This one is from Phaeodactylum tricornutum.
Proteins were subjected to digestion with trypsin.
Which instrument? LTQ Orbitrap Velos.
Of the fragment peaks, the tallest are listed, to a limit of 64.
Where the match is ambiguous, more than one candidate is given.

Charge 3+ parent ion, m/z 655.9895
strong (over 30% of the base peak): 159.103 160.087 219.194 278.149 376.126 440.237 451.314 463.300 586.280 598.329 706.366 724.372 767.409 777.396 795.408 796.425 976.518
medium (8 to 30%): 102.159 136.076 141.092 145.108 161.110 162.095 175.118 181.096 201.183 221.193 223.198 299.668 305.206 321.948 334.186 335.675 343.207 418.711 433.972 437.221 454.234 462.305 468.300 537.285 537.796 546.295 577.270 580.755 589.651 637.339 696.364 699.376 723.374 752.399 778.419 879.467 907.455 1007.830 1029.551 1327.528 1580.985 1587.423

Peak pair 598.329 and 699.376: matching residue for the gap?
The gap equals 101.047 and corresponds to threonine (T), which has a residue mass of 101.048.

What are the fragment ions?
175.118 [y1], 299.668 [y6++], 343.207 [y3], 376.126 [int(PPT[Phospho])], 440.237 [y9-H3PO4++], 537.285 [y11-H3PO4++], 577.270 [y11-H2O++], 586.280 [y11++], 598.329 [y6], 637.339 [b4], 699.376 [y7], 706.366 [b5-H2O], 724.372 [b5], 777.396 [b6-H2O], 778.419 [y8-H2O], 795.408 [b6], 796.425 [y8], 879.467 [y9-H3PO4], 976.518 [y10-H3PO4]

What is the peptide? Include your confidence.
[iTRAQ8plex]-SGTSSAPPT[Phospho]PTPGTPAR
Assignment confidence: very high, 99%

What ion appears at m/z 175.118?
The peak at m/z 175.118 belongs to y1, i.e. the last residue (R), charge 1+.

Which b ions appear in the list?
b4, b5 and b6.

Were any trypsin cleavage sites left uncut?
None were missed.